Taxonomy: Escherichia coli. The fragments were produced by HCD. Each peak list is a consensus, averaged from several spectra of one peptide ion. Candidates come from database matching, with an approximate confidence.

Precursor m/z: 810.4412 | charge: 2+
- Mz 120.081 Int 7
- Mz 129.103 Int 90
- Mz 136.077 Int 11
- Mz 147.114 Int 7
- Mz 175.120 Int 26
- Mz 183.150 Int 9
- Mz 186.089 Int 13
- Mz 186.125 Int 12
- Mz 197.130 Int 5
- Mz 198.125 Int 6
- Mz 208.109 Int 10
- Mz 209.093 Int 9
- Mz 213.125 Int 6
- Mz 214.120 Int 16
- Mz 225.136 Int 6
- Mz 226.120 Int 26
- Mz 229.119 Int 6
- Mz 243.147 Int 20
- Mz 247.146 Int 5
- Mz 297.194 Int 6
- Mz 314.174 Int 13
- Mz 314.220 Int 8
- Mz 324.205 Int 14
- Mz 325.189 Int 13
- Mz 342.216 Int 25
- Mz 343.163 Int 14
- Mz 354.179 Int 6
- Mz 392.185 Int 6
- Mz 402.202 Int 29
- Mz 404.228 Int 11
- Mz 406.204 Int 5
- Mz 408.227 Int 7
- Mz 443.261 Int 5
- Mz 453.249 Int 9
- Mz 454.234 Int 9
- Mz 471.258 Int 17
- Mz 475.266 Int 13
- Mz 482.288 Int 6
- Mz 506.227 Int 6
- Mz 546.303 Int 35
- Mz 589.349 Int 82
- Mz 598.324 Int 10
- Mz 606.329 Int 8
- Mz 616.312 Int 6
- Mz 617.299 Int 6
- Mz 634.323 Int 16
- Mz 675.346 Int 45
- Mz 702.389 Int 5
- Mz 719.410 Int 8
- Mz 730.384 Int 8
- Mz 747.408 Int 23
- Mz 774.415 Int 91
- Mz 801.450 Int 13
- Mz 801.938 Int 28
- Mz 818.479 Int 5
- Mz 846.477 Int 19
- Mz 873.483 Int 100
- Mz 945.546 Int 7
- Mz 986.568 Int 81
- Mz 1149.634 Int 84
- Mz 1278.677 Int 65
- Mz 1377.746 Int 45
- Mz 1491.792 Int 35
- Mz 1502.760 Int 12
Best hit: KNVEYLVVEAAGATR
Certainty: firm
Molecular formula: C71H118N20O23
Assignments:
y9 873.483
y8 774.415
y11 1149.634
y10 986.568
y12 1278.677
y13 1377.746
y7 675.346
y6 546.303
y14 1491.792
parent-17^2+ 801.938
b2-17 226.120
y1 175.120
b3 342.216
b6 747.408
b2 243.147
b7 846.477
b4 471.258
b5 634.323
internal NV 214.120
b3-18 324.205
internal NVE 343.163
b3-17 325.189
y5 475.266
internal NV-28 186.125
imm. Y 136.077
y4 404.228
b4-18 453.249
b4-17 454.234
b6-17 730.384
a3 314.220
a5 606.329
a6 719.410
b8 945.546
internal VEY 392.185
b5-17 617.299
b2-18 225.136
internal VE 229.119
b5-18 616.312
internal NVEY 506.227
a7 818.479
a4 443.261
internal EYL 406.204